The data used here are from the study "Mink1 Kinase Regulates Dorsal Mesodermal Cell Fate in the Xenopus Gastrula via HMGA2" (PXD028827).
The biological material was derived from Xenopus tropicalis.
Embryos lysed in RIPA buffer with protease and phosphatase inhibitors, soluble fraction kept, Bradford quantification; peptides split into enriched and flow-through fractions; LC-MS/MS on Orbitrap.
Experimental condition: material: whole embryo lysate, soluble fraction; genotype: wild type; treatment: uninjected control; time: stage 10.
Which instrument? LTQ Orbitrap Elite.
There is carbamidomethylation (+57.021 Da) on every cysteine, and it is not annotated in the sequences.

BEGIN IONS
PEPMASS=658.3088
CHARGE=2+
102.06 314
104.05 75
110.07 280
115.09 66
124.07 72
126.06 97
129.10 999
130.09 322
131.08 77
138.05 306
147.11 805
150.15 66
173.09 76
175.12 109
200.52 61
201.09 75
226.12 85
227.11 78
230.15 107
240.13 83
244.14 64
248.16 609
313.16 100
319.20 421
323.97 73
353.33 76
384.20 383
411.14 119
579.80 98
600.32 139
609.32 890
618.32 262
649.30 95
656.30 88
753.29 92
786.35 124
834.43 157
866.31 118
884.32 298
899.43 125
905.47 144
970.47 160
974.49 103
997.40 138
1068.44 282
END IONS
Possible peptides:
1. SRS[+79.9663]APSSMIATK, probability 0.99
PTMs: phosphorylation on S3; Calculated monoisotopic mass: 1314.6003 Da; Bond coverage: 8 of 11; Measured neutral mass: 1314.603 Da; Order not shown by the fragments: S1-R2, P5-S7
Explained peaks: y1-H2O at 129.10; precursor-H3PO4^2 at 609.32; y1 at 147.11; y2 at 248.16; y3 at 319.20; b4-H3PO4 at 384.20; y1-NH3 at 130.09; b8 at 884.32; b10 at 1068.44; b10-H3PO4 at 970.47; y8 at 834.43; y9 at 905.47; b9 at 997.40; b9-H3PO4 at 899.43; b8-H3PO4 at 786.35; b3 at 411.14; b8-H2O at 866.31; y2-H2O at 230.15; y10-H3PO4 at 974.49; b3-H3PO4 at 313.16; precursor-H2O^2 at 649.30; b7 at 753.29; b2-NH3 at 227.11; AT internal at 173.09; imm. M at 104.05; b2 at 244.14